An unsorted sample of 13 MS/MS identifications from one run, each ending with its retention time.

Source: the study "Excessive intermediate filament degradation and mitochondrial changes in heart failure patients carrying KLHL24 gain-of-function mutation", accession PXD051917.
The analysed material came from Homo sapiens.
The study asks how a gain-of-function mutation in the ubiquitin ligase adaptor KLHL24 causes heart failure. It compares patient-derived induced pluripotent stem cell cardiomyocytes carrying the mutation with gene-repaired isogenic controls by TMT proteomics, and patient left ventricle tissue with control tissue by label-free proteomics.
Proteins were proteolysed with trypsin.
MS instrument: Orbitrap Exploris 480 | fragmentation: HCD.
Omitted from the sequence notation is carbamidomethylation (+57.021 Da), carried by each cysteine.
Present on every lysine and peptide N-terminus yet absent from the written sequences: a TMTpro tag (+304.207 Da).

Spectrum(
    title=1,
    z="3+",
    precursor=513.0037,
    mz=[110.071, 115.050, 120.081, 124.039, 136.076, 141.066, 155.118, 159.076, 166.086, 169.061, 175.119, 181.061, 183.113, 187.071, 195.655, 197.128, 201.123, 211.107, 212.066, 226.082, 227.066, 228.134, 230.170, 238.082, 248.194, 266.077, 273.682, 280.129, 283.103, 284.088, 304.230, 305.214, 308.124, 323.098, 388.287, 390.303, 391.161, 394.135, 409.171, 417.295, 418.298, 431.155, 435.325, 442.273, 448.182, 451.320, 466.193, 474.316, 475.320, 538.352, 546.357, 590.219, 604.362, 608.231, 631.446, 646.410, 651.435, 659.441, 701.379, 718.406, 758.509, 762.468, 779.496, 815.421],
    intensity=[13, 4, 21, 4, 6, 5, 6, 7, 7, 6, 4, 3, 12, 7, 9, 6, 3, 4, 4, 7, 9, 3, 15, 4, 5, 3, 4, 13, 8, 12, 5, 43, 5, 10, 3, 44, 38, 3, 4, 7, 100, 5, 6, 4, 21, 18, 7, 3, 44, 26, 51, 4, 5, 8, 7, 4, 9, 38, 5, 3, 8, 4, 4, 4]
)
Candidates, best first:
* LQLVQLSK 99%
Fragment matches: 183.113: LS-18 internal, 201.123: LS internal, 228.134: VQ internal, 305.214: whole tag, 390.303: a1, 418.298: b1, 451.320: y1, 538.352: y2, 546.357: b2, 631.446: a3, 651.435: y3, 659.441: b3, 758.509: b4, 762.468: y4-17, 779.496: y4
RT (min): 104.9

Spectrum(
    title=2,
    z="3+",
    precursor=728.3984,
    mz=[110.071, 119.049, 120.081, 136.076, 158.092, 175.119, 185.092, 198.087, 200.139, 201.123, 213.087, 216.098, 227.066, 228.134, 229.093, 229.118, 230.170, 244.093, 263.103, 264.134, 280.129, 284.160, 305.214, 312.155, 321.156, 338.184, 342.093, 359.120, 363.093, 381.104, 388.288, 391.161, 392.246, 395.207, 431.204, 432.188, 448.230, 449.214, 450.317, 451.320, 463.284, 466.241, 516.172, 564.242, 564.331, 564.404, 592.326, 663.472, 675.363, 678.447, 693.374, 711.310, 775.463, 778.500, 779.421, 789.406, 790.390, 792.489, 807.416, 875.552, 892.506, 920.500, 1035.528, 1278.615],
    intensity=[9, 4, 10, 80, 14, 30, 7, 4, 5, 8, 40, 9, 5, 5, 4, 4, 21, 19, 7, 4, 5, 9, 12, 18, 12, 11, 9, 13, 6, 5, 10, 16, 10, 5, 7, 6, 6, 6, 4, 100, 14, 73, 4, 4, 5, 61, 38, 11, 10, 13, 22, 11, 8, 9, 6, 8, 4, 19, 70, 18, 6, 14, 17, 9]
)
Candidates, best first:
* SAETNIDQDINNLK 99%
Fragment matches: 198.087: TN-18 internal, 200.139: NI-28 internal, 201.123: ID-28 internal, 216.098: TN internal, 228.134: NI internal, 229.093: NN internal, 229.118: ID internal, 244.093: DQ internal, 305.214: whole tag, 359.120: DQD internal, 392.246: b1, 451.320: y1, 463.284: b2, 564.331: a3, 564.404: y2, 592.326: b3, 675.363: b4-18, 678.447: y3, 693.374: b4, 775.463: y4-17, 779.421: a5, 789.406: b5-18, 790.390: b5-17, 792.489: y4, 807.416: b5, 892.506: a6, 920.500: b6, 1035.528: b7, 1278.615: b9
RT (min): 93.9

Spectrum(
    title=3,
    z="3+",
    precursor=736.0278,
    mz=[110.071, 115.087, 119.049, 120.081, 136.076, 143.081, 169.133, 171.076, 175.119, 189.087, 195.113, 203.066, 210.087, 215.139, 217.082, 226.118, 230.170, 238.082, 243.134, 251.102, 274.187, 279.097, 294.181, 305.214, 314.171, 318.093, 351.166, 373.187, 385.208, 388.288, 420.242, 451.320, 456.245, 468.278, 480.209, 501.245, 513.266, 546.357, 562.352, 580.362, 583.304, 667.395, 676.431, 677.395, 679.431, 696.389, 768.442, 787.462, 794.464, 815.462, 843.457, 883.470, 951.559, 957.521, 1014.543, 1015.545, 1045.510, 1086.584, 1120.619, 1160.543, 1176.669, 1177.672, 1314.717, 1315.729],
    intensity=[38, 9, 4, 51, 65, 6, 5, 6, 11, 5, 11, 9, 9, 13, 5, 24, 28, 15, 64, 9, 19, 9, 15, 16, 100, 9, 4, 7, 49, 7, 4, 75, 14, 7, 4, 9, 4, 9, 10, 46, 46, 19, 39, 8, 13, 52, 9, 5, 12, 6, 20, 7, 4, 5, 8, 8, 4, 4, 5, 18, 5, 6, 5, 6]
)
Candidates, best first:
* YDLFSDDYDTSEK 99%
Fragment matches: 120.081: immonium F, 136.076: immonium Y, 305.214: whole tag, 318.093: SDD internal, 451.320: y1, 468.278: b1, 562.352: y2-18, 580.362: y2, 583.304: b2, 667.395: y3, 696.389: b3, 768.442: y4, 815.462: a4, 843.457: b4, 883.470: y5, 1045.510: b6, 1160.543: b7
RT (min): 101.4

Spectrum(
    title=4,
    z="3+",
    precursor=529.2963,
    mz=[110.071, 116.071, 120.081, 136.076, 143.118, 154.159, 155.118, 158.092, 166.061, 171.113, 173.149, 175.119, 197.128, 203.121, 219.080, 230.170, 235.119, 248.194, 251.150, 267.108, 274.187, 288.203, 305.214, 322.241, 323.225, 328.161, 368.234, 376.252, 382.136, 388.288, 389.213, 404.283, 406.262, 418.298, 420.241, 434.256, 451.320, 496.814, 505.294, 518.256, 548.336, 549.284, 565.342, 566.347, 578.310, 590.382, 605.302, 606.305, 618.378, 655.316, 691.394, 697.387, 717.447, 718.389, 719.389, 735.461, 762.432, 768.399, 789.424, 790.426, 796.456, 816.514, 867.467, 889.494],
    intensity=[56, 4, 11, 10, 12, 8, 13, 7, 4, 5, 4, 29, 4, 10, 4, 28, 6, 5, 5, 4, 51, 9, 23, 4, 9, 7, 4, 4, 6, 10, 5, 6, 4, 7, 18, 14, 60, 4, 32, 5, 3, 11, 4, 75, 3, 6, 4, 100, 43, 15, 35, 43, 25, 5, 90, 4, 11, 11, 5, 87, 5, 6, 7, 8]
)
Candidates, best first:
* DEGLAVMDK 99%
Fragment matches: 143.118: GL-28 internal, 171.113: GL internal, 305.214: whole tag, 420.241: b1, 451.320: y1, 548.336: y2-18, 549.284: b2, 566.347: y2, 578.310: a3, 606.305: b3, 691.394: a4, 697.387: y3, 719.389: b4, 762.432: a5, 790.426: b5, 796.456: y4, 889.494: b6
Likely co-fragmented peptide: EALVVLHEDVR, 3+, precursor 528.64. Ions: 175.119: y1, 274.187: y2, 389.213: y3, 505.294: b2, 518.256: y4, 618.378: b3, 655.316: y5, 717.447: b4, 768.399: y6, 816.514: b5, 867.467: y7
RT (min): 88.4

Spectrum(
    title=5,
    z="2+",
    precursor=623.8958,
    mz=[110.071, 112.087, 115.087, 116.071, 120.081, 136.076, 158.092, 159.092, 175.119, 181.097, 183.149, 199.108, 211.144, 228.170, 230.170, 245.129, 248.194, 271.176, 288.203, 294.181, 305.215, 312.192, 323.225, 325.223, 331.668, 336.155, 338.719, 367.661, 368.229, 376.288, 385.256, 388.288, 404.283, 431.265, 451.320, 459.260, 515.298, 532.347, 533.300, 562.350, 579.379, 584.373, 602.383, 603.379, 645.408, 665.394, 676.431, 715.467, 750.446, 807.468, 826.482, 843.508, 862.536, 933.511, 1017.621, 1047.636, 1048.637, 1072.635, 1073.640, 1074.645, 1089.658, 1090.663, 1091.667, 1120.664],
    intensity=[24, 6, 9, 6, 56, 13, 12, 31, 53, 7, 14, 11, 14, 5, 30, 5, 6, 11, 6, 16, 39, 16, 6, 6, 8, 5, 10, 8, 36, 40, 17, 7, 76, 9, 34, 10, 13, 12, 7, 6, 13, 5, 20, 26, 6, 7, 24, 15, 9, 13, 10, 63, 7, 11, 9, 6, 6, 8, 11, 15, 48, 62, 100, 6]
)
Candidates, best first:
* VPTIFPLR 99%
Fragment matches: 112.087: immonium R-17, 120.081: immonium F, 158.092: y1-17, 175.119: y1, 271.176: y2-17, 288.203: y2, 294.181: PTI-18 internal, 305.215: whole tag, 312.192: PTI internal, 368.229: y3-17, 376.288: a1, 385.256: y3, 404.283: b1, 459.260: PTIF internal, 515.298: y4-17, 584.373: b3-18, 602.383: b3, 645.408: y5, 715.467: b4, 826.482: y7-17, 843.508: y7, 862.536: b5
Likely co-fragmented peptide: VQAFGWSLPQK, 3+, precursor 623.70. Ions: 451.320: y1, 579.379: y2, 603.379: b3, 676.431: y3, 750.446: b4, 807.468: b5
RT (min): 113.3

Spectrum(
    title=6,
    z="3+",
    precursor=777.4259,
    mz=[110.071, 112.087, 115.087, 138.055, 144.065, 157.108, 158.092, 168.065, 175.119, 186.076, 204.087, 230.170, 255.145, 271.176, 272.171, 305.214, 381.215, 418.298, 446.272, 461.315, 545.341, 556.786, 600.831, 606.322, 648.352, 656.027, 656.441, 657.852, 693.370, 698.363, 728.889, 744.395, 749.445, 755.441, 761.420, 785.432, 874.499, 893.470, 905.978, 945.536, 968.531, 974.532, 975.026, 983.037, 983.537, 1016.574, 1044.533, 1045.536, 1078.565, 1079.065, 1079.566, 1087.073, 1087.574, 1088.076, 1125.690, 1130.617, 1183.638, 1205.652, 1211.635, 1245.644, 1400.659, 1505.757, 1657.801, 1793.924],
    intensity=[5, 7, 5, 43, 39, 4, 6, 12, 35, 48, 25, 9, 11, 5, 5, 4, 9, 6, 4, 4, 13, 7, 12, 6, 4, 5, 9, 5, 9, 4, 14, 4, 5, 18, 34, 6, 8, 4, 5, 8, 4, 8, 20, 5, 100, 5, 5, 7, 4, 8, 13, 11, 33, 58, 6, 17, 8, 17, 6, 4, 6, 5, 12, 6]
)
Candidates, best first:
* LVRPGEEDNAAISEVGTIR 99%
Fragment matches: 112.087: immonium R-17, 157.108: y1-18, 158.092: y1-17, 175.119: y1, 271.176: y2-17, 305.214: whole tag, 381.215: y7^2+, 418.298: b1, 446.272: y4, 545.341: y5, 600.831: b8^2+, 656.441: b3-17, 657.852: b9^2+, 693.370: b10^2+, 728.889: b11^2+, 744.395: y7-17, 761.420: y7, 785.432: b12^2+, 874.499: y8, 893.470: b14^2+, 945.536: y9, 1016.574: y10, 1130.617: y11, 1183.638: b8-17, 1245.644: y12, 1657.801: y16
RT (min): 88.0

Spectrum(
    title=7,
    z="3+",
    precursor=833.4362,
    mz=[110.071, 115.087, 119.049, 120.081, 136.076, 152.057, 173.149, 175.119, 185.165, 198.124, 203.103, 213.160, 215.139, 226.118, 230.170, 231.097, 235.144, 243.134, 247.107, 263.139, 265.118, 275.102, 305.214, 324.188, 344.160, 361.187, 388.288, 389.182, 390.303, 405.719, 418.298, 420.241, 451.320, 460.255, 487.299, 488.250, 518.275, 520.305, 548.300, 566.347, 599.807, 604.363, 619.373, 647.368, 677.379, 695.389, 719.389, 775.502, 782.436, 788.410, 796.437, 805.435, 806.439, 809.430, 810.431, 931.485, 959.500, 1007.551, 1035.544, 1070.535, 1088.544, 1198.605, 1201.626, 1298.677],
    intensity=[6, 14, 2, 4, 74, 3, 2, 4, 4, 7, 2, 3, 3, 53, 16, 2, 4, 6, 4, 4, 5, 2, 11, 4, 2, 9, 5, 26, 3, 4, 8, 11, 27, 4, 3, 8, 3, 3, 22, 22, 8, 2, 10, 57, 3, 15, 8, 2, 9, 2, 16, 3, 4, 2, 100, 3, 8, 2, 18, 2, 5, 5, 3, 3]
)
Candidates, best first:
* DQVYPQYVIEYTEDK 99%
Fragment matches: 136.076: immonium Y, 185.165: VI-28 internal, 198.124: PQ-28 internal, 203.103: TE-28 internal, 213.160: VI internal, 215.139: IE-28 internal, 226.118: PQ internal, 231.097: TE internal, 235.144: VY-28 internal, 243.134: IE internal, 247.107: YT-18 internal, 263.139: VY internal, 265.118: YT internal, 305.214: whole tag, 389.182: YPQ internal, 420.241: b1, 451.320: y1, 488.250: QVYP internal, 520.305: a2, 548.300: b2, 566.347: y2, 619.373: a3, 647.368: b3, 677.379: y3-18, 695.389: y3, 782.436: a4, 796.437: y4, 810.431: b4, 959.500: y5, 1007.551: a6, 1035.544: b6, 1070.535: y6-18, 1088.544: y6, 1198.605: b7, 1201.626: y7
RT (min): 108.2

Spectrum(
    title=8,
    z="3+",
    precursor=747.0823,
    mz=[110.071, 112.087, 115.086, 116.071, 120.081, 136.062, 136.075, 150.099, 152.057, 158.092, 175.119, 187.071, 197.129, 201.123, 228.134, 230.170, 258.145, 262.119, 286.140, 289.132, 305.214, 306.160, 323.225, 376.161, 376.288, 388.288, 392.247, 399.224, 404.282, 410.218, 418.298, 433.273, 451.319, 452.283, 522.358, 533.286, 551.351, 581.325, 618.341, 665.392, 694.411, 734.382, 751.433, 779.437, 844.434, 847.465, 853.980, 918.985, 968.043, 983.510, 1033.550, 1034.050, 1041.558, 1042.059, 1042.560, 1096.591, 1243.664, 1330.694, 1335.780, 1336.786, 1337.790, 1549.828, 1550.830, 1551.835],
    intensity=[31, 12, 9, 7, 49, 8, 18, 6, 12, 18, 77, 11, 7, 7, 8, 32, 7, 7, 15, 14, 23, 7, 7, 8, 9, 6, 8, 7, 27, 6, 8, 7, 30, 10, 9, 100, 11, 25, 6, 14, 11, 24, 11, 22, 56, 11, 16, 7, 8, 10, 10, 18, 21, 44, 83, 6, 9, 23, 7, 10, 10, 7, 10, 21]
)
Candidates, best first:
* VFNNISFLRPVDVQMR 99%
Fragment matches: 112.087: immonium R-17, 120.081: immonium F, 158.092: y1-17, 175.119: y1, 197.129: PV internal, 201.123: IS internal, 228.134: NI internal, 262.119: FN internal, 289.132: y2-17, 305.214: whole tag, 306.160: y2, 376.161: FNN internal, 376.288: a1, 404.282: b1, 533.286: y4, 551.351: b2, 665.392: b3, 779.437: b4, 844.434: y7, 853.980: b12^2+, 983.510: y8-17, 1096.591: y9-17, 1243.664: y10-17, 1330.694: y11-17
RT (min): 118.6

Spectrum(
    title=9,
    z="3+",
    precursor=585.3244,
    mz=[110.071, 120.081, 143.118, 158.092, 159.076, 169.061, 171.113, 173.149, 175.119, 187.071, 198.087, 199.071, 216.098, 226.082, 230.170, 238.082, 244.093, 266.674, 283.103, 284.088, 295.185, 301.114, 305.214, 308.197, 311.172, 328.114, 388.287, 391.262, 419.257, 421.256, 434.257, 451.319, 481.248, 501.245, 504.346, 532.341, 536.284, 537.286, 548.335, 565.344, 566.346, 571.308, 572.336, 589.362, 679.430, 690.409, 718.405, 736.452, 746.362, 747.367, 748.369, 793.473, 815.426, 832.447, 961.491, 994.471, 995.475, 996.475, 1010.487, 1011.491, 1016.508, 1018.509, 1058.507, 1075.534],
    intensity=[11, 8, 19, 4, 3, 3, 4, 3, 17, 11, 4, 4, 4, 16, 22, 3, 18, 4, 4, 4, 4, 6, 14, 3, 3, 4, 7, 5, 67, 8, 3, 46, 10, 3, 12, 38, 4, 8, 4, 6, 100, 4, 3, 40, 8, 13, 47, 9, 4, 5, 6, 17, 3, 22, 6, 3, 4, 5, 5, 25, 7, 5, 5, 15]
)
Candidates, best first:
* NIGENEGGIDK 99%
Fragment matches: 143.118: IG-28 internal, 159.076: GE-28 internal, 169.061: GE-18 internal, 171.113: IG internal, 187.071: GE internal, 216.098: EN-28 internal, 226.082: EN-18 internal, 244.093: EN internal, 283.103: GEN-18 internal, 301.114: GEN internal, 305.214: whole tag, 391.262: a1, 419.257: b1, 451.319: y1, 504.346: a2, 532.341: b2, 548.335: y2-18, 566.346: y2, 572.336: b3-17, 589.362: b3, 679.430: y3, 690.409: a4, 718.405: b4, 736.452: y4, 793.473: y5, 815.426: b5-17, 832.447: b5, 961.491: b6, 1018.509: b7, 1058.507: b8-17, 1075.534: b8
RT (min): 72.7

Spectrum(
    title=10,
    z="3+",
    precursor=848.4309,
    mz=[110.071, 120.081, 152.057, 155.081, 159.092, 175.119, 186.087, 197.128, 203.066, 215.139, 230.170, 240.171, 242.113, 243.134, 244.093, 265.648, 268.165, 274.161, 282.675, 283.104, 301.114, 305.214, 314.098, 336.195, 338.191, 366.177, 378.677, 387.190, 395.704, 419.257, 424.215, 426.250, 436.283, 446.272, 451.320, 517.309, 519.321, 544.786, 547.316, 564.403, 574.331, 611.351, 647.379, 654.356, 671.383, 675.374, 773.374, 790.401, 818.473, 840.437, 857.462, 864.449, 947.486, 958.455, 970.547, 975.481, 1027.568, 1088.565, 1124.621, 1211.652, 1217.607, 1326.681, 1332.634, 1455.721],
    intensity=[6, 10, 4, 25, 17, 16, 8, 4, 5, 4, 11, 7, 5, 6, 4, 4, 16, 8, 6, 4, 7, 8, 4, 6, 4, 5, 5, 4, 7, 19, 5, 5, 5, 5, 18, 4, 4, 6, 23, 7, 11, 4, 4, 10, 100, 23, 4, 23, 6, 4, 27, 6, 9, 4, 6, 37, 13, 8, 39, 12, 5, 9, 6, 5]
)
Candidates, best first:
* NQQDGQLEDSPGLWPGAGTIR 99%
Fragment matches: 155.081: PG internal, 159.092: immonium W, 175.119: y1, 186.087: GQ internal, 197.128: TI-18 internal, 203.066: DS internal, 215.139: TI internal, 242.113: SPG internal, 243.134: LE internal, 244.093: QD internal, 268.165: PGL internal, 301.114: QDG internal, 305.214: whole tag, 336.195: y7^2+, 419.257: b1, 446.272: y4, 517.309: y5, 519.321: a2, 547.316: b2, 574.331: y6, 647.379: a3, 654.356: y7-17, 671.383: y7, 675.374: b3, 773.374: b4-17, 790.401: b4, 840.437: y8-17, 857.462: y8, 947.486: a6, 958.455: b6-17, 970.547: y9, 975.481: b6, 1027.568: y10, 1088.565: b7, 1124.621: y11, 1211.652: y12, 1217.607: b8, 1326.681: y13, 1332.634: b9, 1455.721: y14
RT (min): 98.2

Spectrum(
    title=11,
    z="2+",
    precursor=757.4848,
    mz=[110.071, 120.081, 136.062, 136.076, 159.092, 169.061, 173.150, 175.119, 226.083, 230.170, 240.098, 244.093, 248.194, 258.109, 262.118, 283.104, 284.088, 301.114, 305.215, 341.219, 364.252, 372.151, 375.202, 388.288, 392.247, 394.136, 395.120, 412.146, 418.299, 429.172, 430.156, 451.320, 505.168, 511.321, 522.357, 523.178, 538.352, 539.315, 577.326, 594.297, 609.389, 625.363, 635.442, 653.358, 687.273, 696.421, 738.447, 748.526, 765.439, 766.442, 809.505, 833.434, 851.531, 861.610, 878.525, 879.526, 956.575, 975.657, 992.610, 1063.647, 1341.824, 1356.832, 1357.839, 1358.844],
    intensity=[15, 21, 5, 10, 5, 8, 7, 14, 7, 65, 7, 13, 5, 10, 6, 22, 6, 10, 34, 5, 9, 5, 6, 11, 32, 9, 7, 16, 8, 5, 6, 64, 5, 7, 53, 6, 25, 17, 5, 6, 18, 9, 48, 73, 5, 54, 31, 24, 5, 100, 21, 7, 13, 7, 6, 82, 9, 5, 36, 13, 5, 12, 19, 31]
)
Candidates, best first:
* SFNLIIAK 99%
Fragment matches: 120.081: immonium F, 262.118: FN internal, 305.215: whole tag, 341.219: NLI internal, 364.252: a1, 375.202: FNL internal, 392.247: b1, 451.320: y1, 511.321: a2, 522.357: y2, 539.315: b2, 625.363: a3, 635.442: y3, 653.358: b3, 738.447: a4, 748.526: y4, 766.442: b4, 851.531: a5, 861.610: y5, 879.526: b5, 975.657: y6, 992.610: b6, 1063.647: b7
RT (min): 110.3

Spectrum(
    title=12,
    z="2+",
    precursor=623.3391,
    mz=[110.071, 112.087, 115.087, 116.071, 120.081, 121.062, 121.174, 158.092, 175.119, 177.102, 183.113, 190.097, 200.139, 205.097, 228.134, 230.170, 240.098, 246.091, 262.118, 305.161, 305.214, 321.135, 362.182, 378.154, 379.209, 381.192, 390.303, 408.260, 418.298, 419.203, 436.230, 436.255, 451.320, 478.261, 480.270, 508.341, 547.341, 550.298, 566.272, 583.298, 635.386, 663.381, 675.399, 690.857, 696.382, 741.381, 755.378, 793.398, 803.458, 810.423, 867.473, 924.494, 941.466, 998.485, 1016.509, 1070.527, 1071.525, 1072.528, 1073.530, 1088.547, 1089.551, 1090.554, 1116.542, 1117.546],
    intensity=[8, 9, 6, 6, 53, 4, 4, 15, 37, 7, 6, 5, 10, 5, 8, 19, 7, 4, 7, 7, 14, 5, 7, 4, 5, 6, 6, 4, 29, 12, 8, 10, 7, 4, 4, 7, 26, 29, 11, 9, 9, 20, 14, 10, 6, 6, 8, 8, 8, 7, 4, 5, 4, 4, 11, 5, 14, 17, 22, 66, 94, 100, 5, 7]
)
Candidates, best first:
* MNIFGGFR 99%
Fragment matches: 112.087: immonium R-17, 120.081: immonium F, 158.092: y1-17, 175.119: y1, 262.118: FGG internal, 305.161: y2-17, 305.214: whole tag, 362.182: y3-17, 379.209: y3, 408.260: a1, 419.203: y4-17, 436.230: y4, 436.255: b1, 550.298: b2, 566.272: y5-17, 583.298: y5, 635.386: a3, 663.381: b3, 696.382: y6, 793.398: y7-17, 810.423: y7, 867.473: b5, 924.494: b6
RT (min): 107.4

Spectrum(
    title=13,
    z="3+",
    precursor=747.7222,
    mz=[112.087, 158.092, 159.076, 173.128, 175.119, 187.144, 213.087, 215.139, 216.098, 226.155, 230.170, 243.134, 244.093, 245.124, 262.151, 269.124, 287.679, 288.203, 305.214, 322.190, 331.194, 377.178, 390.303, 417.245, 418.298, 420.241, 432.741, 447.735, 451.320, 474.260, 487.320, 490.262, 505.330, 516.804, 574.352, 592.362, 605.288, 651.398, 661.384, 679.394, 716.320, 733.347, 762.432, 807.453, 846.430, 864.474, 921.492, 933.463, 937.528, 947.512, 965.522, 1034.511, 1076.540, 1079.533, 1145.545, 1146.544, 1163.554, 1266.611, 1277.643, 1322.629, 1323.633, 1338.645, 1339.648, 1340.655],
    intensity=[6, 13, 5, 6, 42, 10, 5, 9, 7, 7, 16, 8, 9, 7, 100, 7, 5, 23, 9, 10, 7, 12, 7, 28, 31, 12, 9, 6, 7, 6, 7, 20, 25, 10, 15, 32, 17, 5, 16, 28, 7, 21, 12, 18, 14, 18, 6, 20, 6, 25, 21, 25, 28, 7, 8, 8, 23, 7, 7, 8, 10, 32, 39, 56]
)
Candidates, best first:
* LSSSQGTIETSLQDIDSR 99%
Fragment matches: 112.087: immonium R-17, 158.092: y1-17, 159.076: GT internal, 175.119: y1, 187.144: TI-28 internal, 215.139: TI internal, 216.098: SQ internal, 243.134: IE internal, 244.093: QD internal, 245.124: y2-17, 262.151: y2, 305.214: whole tag, 377.178: y3, 390.303: a1, 418.298: b1, 487.320: b2-18, 490.262: y4, 505.330: b2, 574.352: b3-18, 592.362: b3, 605.288: y5, 651.398: a4, 661.384: b4-18, 679.394: b4, 716.320: y6-17, 733.347: y6, 807.453: b5, 846.430: y7, 864.474: b6, 933.463: y8, 937.528: a7, 947.512: b7-18, 965.522: b7, 1034.511: y9, 1145.545: y10-18, 1146.544: y10-18 isotope, 1163.554: y10
RT (min): 96.7